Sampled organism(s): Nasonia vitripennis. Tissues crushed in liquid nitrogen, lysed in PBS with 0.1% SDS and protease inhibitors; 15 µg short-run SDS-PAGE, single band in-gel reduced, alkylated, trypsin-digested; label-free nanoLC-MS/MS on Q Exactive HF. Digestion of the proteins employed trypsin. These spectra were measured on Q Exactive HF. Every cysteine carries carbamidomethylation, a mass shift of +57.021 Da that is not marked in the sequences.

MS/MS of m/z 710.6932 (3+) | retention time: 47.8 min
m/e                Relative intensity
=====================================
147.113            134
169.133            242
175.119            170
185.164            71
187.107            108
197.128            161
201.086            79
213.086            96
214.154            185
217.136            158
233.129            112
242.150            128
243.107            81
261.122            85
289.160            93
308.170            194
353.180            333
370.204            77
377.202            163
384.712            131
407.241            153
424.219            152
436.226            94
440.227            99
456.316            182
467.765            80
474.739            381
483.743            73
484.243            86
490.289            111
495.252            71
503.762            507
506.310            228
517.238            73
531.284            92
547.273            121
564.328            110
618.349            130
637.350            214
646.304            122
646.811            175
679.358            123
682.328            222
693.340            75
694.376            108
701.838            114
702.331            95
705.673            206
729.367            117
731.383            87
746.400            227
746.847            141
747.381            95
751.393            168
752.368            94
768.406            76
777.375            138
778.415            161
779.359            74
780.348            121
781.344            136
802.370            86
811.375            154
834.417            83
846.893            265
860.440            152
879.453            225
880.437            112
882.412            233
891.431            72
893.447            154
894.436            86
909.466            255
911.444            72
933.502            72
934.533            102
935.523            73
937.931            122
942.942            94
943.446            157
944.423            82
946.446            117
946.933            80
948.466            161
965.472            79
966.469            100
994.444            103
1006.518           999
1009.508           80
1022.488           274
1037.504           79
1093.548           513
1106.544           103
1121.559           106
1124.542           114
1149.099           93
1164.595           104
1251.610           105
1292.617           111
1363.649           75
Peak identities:
y(1) +K: 147.113
y(3) +TE: 377.202
y(4) +L: 490.289
y(5) +Q: 618.349
y(6) +Q: 746.400
y(7) +Y: 909.466
y(8) +P: 1006.518
y(8)++: 503.762
y(9) +S: 1093.548
y(9)++: 547.273
y(10) +A: 1164.595
y(11) +S: 1251.610
b(3) +LGH: 308.170
b(4) +V: 407.241
b(5) +V: 506.310
b(6) +M: 637.350
b(7) +G: 694.376
b(8) +G: 751.393
b(9) +Q: 879.453
b(9)++: 440.227
b(10) +S: 966.469
b(10)++: 483.743
b(11) +A: 1037.504
b(12) +S: 1124.542
y(6)-NH3: 729.367
y(8)-NH3++: 495.252
b(10)-H2O: 948.466
b(10)-H2O++: 474.739
b(12)-H2O: 1106.544
int. QL-CO: 214.154
int. PY-CO: 233.129
int. QL: 242.150
int. GGQ: 243.107
int. PY: 261.122
int. QQL: 370.204
int. PYQQ: 517.238
b(10)++ iso1: 484.243
Likeliest peptide: LGHVVMGGQSASPYQQLTEK (99%)
Chemical formula: C92H148N26O30S
Share of listed intensity explained: 46%
Bonds covered: 16 of 19
Observed mass: 2129.058 Da
Residues the ladder does not order: L1-H3, T18-E19